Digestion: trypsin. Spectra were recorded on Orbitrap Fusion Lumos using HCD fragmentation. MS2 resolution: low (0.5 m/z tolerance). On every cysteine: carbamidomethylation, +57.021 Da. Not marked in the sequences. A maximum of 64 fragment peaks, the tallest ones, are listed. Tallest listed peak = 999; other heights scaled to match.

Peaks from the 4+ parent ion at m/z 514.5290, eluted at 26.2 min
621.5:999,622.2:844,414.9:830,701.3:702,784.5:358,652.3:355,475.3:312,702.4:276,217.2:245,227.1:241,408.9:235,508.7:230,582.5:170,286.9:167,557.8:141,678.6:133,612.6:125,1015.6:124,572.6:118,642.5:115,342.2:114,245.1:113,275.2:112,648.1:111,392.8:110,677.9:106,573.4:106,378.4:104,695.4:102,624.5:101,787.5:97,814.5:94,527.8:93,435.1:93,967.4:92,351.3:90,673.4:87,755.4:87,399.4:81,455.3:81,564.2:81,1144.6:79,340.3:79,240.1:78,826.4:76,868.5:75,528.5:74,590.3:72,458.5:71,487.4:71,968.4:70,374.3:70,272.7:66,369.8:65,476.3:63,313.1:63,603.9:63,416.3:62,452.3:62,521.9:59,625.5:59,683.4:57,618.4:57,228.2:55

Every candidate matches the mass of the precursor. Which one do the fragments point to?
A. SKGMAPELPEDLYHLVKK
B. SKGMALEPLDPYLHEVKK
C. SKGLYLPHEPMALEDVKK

A fits best. In terms of matched b and y ions, the counts are 23 for A, 12 for B and 7 for C.

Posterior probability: 99%
Assigned peaks: a3 = 245.1; y2 = 275.2; b6 2+ = 286.9; b7 2+ = 351.3; y3 = 374.3; y10 3+ = 414.9; y11 3+ = 452.3; b5 = 475.3; b5 13C = 476.3; y4 = 487.4; y13 3+ = 527.8; y10 2+ = 621.5; y5 = 624.5; y11 2+ = 677.9; b7-H2O = 683.4; b7 = 701.3; b7 13C = 702.4; y6 = 787.5; b8 = 814.5; y14 2+ = 826.4; y8 = 1015.6; y9 = 1144.6